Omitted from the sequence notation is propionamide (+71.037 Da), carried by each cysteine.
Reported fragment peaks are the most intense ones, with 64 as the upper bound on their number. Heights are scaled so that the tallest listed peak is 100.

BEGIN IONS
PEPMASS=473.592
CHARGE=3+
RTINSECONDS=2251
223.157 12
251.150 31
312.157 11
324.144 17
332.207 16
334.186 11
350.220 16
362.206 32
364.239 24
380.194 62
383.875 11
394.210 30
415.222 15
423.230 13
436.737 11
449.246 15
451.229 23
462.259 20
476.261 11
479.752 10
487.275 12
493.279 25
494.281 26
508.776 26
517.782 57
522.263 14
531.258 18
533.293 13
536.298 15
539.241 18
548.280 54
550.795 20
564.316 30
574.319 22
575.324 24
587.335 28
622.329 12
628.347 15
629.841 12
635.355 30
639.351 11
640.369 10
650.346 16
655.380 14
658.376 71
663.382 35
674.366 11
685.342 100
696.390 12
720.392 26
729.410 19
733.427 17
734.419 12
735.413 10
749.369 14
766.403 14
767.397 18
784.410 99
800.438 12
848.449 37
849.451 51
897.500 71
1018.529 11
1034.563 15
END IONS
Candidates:
1. AAELHLVHWNTK, 99%
Bond coverage: 8 of 11 | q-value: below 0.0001
Peak assignments: 350.220 is internal HLV, 362.206 is y_3+, 380.194 is internal ELH, 449.246 is y_7++, 451.229 is internal AELH, 487.275 is internal HLVH, 493.279 is internal ELHL, 508.776 is y_8-H2O++, 517.782 is y_8++, 522.263 is b_5+, 531.258 is y_4-NH3+, 536.298 is internal LVHW, 548.280 is y_4+, 574.319 is y_9++, 629.841 is y_10-H2O++, 635.355 is b_6+, 674.366 is y_11++, 685.342 is y_5+, 734.419 is b_7+, 766.403 is y_6-H2O+, 767.397 is y_6-NH3+, 784.410 is y_6+, 897.500 is y_7+, 1034.563 is y_8+

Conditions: Sample from Homo sapiens. Sample details: material: cerebral cortex; clinical group: Alzheimer disease; extract: sarkosyl-insoluble fraction. The digest was prepared with trypsin. Data were collected on timsTOF Pro.